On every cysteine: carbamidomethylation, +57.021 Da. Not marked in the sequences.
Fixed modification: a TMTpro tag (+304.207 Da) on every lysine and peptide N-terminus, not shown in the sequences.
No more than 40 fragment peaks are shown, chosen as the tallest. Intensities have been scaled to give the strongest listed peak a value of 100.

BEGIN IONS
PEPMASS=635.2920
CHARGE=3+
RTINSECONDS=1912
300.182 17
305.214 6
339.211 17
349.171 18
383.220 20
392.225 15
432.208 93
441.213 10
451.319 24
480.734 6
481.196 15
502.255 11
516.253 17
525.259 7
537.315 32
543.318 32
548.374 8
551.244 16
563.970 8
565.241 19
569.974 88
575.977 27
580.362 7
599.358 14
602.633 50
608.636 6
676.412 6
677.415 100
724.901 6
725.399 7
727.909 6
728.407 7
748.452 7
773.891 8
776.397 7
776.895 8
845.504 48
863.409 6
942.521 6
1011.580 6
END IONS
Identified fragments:
451.32	y1+ +K
580.36	y2+ +E
677.42	y3+ +P
339.21	y3++
748.45	y4+ +A
845.50	y5+ +P
1011.58	y7-H3PO4+
349.17	b3-H3PO4++
481.20	b5-H3PO4++
565.24	b7-H3PO4++
602.63	prec-H3PO4+++
305.21	tag ion
Peptide: S[Phospho]RS[Phospho]PS[Phospho]PAPEK
Confidence: secure, 99%
Also possible: nothing close
Elemental formula: C60[13C]14H127N16[15N]4O31P3 | Calculated monoisotopic mass: 1902.8540 Da | Mass error: +0.1 ppm | Share of listed intensity explained: 39% | Precursor neutral mass: 1902.854 Da | Order taken from the database: S1-S5

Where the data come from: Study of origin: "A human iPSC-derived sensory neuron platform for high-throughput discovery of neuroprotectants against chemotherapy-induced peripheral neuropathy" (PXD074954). Species sampled: Homo sapiens. Experimental condition: run type: fraction series; extract: Fe-NTA phosphopeptide enrichment; fraction: 17. The peptides come from proteins digested with trypsin. Mass spectrometer: Orbitrap Ascend. Fragmentation method: HCD.